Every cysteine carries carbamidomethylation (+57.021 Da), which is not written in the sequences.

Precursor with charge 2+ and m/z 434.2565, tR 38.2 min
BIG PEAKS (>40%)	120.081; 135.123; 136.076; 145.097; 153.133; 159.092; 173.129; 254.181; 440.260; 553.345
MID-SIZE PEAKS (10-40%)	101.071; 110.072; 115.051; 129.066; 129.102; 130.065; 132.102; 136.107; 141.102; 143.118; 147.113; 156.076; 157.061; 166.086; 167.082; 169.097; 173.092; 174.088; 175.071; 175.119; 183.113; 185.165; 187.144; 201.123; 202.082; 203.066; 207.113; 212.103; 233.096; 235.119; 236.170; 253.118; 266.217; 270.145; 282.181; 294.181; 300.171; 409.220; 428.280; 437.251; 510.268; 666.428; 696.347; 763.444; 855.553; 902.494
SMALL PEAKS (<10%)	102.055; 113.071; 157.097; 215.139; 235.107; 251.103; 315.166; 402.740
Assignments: 153.133 (y1) | 254.181 (y2) | 440.260 (y3) | 553.345 (y4) | 666.428 (y5) | 202.082 (b2) | 315.166 (b3) | 135.123 (y1-H2O) | 136.107 (y1-NH3) | 236.170 (y2-H2O) | 174.088 (a2) | 159.092 (imm W)
Candidates, best first:
#1 NSILWTK(+6) - firm
Monoisotopic mass: 866.4957 Da; Precursor error: +3.1 ppm; Matched intensity: 29%; From protein: Titin (Ttn, A2ASS6); Position in protein: 25254-25260; Species: Mus musculus; Observed mass: 866.498 Da

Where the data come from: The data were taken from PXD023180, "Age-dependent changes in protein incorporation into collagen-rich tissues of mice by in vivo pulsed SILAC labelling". Taxonomy: Mus musculus. Sample details: treatment: pulsed SILAC heavy lysine diet. Digestion: trypsin. The data were collected using HCD fragmentation.